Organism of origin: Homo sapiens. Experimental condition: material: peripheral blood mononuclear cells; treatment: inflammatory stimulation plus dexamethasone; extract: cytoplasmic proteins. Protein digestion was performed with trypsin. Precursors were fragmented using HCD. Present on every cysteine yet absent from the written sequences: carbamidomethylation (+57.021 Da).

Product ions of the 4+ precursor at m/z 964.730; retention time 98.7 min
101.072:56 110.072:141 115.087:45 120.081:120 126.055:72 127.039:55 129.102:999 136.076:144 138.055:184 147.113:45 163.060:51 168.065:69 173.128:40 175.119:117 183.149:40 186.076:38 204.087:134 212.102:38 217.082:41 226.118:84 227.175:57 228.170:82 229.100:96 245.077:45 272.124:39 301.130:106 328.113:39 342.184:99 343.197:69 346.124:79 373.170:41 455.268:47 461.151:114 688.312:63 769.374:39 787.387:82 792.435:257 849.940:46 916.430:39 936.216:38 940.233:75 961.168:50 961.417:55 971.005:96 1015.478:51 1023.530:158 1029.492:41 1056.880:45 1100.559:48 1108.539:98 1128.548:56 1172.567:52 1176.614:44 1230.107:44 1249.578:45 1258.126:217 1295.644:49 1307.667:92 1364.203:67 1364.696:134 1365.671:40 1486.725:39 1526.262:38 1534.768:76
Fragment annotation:
175.12: y1
1100.56: y10
792.44: y14^2
849.94: y15^2
971.01: y17^2
1108.54: y19^2
1172.57: y20^2
1258.13: y22^2
1307.67: y23^2
1364.20: y24^2
1534.77: y27^2
1023.53: y27^3
228.17: b2
343.20: b3
688.31: b6
787.39: b7
1015.48: b9
1128.55: b10
769.37: b7-18
1526.26: b27-18^2
328.11: int(DTE-18)
342.18: int(PMI)
346.12: int(DTE)
455.27: int(PMIL)
461.15: int(DTED)
101.07: Imm-Q
1364.70: y24^2+i
Candidates, best first:
#1 VKDTEDVPMILVGNKCDLEDERVVGKEQGQNLAR via the M+1 peak (prob. 0.70)
#2 VKDTEDVPMILVGN[+0.9840]KCDLEDERVVGKEQGQNLAR (prob. 0.20)
Taxon: Homo sapiens